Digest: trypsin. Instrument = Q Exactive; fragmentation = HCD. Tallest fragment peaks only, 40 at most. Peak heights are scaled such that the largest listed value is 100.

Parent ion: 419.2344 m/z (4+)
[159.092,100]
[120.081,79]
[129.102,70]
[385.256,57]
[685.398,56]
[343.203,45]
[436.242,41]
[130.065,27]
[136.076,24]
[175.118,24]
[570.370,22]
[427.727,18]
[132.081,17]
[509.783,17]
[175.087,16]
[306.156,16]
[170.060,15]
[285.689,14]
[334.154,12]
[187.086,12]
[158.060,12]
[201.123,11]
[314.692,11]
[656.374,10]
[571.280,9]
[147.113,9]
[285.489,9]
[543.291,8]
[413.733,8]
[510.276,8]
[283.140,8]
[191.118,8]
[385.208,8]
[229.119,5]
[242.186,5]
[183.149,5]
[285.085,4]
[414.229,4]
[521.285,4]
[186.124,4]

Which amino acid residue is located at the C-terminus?
Arginine, written R.

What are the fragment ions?
175.118	y(1) +R
385.256	y(3) +PL
570.370	y(5) +GK
285.689	y(5)++
685.398	y(6) +N(+0.98)
343.203	y(6)++
436.242	y(7)++ +W
242.186	b(2) +LK
656.374	b(5) +VEW
427.727	y(7)-NH3++
186.124	int(GK)
201.123	int(VE-CO)
229.119	int(VE)
334.154	int(WF)
543.291	int(KVEW)
120.081	F immonium
159.092	W immonium

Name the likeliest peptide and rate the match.
LKVEWFWN(+0.98)GKPLR - 99%

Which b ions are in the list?
b2 and b5.